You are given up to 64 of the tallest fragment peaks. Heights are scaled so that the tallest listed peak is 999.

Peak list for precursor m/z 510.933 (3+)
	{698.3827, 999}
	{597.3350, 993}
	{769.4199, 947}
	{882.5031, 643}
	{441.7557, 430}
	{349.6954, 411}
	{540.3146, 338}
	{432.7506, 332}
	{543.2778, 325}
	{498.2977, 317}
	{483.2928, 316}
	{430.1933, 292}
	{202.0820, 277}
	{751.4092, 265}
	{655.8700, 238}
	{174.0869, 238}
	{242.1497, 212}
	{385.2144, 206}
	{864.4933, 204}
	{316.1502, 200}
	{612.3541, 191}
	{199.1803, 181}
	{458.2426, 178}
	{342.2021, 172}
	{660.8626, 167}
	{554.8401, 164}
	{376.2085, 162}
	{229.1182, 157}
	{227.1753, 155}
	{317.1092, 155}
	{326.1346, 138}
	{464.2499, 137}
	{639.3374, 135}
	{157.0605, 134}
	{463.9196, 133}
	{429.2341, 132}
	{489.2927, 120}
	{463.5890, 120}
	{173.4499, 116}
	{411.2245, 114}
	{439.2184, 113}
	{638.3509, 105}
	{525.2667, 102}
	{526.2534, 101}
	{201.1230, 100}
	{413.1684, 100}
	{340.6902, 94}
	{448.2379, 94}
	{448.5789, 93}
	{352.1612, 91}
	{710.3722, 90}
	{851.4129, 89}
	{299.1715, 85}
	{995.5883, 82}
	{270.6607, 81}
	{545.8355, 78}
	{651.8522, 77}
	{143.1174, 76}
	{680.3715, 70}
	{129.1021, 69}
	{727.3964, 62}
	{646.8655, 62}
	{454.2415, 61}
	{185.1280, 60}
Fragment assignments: none made
Proposed peptide: unidentified
Neutral mass: 1529.777 Da

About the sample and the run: Sample conditions: material: cell lysate; treatment: vehicle (DMSO); time: 4 h. The peptides come from proteins digested with trypsin. Acquisition was done on Orbitrap Fusion.